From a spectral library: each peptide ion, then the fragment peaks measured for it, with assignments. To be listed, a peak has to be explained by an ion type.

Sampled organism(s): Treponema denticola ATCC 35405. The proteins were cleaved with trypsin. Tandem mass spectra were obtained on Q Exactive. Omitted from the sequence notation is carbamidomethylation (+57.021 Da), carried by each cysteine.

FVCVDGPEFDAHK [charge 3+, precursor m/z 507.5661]
120.081 999 imm(F)
127.087 36 internal GP-CO
129.102 210 y1-H2O
130.086 57 y1-NH3
133.043 190 imm(C(cam))
147.113 78 y1
155.082 41 internal GP
181.110 18 internal AH-CO
209.103 86 internal AH
219.149 329 a2
232.111 499 internal VC-CO
247.145 60 b2
260.106 109 internal VC
266.161 83 y2-H2O
284.125 32 internal GPE
284.172 118 y2
324.130 33 internal DAH
337.198 25 y3-H2O
355.209 102 y3
375.131 40 internal CVD
407.175 43 b3
422.207 20 y7²⁺
432.156 19 internal CVDG
470.236 69 y4
471.197 28 internal FDAH
489.203 37 internal PEFD
617.306 92 y5
728.338 44 y6-H2O
746.351 25 y6
843.403 28 y7
900.422 73 y8
997.444 23 y9-H2O
1015.449 62 y9
Confidence: 0.99

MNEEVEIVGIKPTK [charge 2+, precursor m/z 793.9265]
129.102 999 y1-H2O
130.086 159 y1-NH3
147.113 261 y1
171.113 85 internal GI
199.108 89 internal PT
201.123 90 internal EV-CO
213.160 86 internal IV
215.139 84 internal EI-CO
216.098 63 internal NE-CO
226.082 101 internal NE-H2O
226.155 63 internal KP
229.064 198 b2-NH3
229.118 198 internal EV
241.082 66 internal EE-H2O
242.186 113 internal IK
243.133 96 internal EI
244.093 343 internal NE
246.091 614 b2
248.161 166 y2
259.094 154 internal EE
270.181 156 internal IVG
324.193 66 internal VEI-H2O
327.202 132 y3-H2O
340.150 101 internal EEV-H2O
342.203 106 internal VEI
345.213 886 y3
355.125 79 internal NEE-H2O
358.107 170 b3-NH3
358.161 150 internal EEV
373.135 281 internal NEE
375.133 374 b3
399.223 216 internal EIVG
455.298 118 y4-H2O
471.244 65 internal EVEI
472.204 91 internal NEEV
473.308 460 y4
487.150 147 b4-NH3
504.176 236 b4
643.413 358 y6
732.281 60 b6
742.483 301 y7
855.568 194 y8
984.607 307 y9
1083.677 178 y10
1212.725 103 y11
1341.764 72 y12
Confidence: 0.99

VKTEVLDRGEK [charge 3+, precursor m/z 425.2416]
129.102 999 y1-H2O
130.086 92 y1-NH3
147.113 79 y1
228.171 28 b2
258.146 19 y2-H2O
330.166 29 internal TEV
333.178 24 y3
343.170 16 internal RGE
359.199 21 y6²⁺
408.731 46 y7²⁺
464.249 40 y8-H2O²⁺
473.254 22 y8²⁺
489.279 77 y4
514.774 25 y9-H2O²⁺
523.778 63 y9²⁺
586.294 17 y5-H2O
587.284 26 y5-NH3
587.829 19 y10²⁺
604.305 104 y5
699.375 31 y6-H2O
700.365 34 y6-NH3
717.389 200 y6
798.447 20 y7-H2O
816.457 205 y7
928.478 11 y8-NH3
945.500 66 y8
1028.547 23 y9-H2O
1046.543 50 y9
Confidence: 0.99

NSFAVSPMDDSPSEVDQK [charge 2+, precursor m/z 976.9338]
120.081 887 imm(F)
129.102 96 y1-H2O
143.118 45 internal AV-CO
147.113 69 y1
157.097 53 internal SP-CO
171.113 49 internal AV
174.087 122 a2
184.072 60 b2-H2O
185.092 88 internal SP
187.108 62 internal VS
191.118 48 internal FA-CO
202.082 360 b2
207.113 60 internal SF-CO
219.113 152 internal FA
235.108 117 internal SF
257.160 87 y2-H2O
258.145 230 y2-NH3
275.171 187 y2
288.134 61 internal SFA-H2O
306.145 151 internal SFA
321.155 128 a3
331.140 288 b3-H2O
332.121 155 b3-NH3
344.126 103 internal PMD
349.150 999 b3
390.198 175 y3
402.176 89 b4-H2O
405.213 51 internal SFAV
413.203 72 internal PSEV
420.188 500 b4
459.155 121 internal PMDD
489.267 108 y4
501.243 44 b5-H2O
519.257 53 b5
546.186 159 internal PMDDS
618.309 56 y5
674.295 50 y12²⁺
802.394 358 y7
889.426 230 y8
1004.452 92 y9
1119.479 88 y10
1347.573 243 y12
1434.607 170 y13
Confidence: 0.99

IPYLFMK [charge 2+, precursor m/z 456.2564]
120.081 575 imm(F)
129.102 822 y1-H2O
130.086 566 y1-NH3
136.076 362 imm(Y)
147.113 999 y1
183.148 94 a2
211.144 91 b2
260.142 72 y2-H2O
261.123 726 y2-NH3
278.153 521 y2
374.207 590 b3
399.714 138 y6²⁺
408.193 58 y3-NH3
424.222 192 internal YLF
425.222 711 y3
521.276 154 y4-NH3
538.305 315 y4
701.367 347 y5
798.423 126 y6
Confidence: 0.99

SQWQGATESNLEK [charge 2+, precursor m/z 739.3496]
129.102 150 y1-H2O
130.086 74 y1-NH3
147.113 140 y1
159.092 880 imm(W)
188.103 59 a2
198.087 71 b2-H2O
199.071 167 b2-NH3
202.082 58 internal SN
216.098 999 b2
231.098 51 internal TE
258.145 131 y2-H2O
276.156 87 y2
313.114 44 internal ESN-H2O
331.125 34 internal ESN
372.167 38 internal WQG
385.149 38 b3-NH3
389.239 103 y3
402.177 134 b3
444.206 45 internal ESNL
503.281 114 y4
590.314 253 y5
719.357 102 y6
820.403 156 y7
891.440 98 y8
930.450 59 y9-H2O
931.437 51 y9-NH3
948.463 505 y9
1058.516 47 y10-H2O
1059.497 235 y10-NH3
1076.524 69 y10
1262.601 75 y11
Confidence: 0.99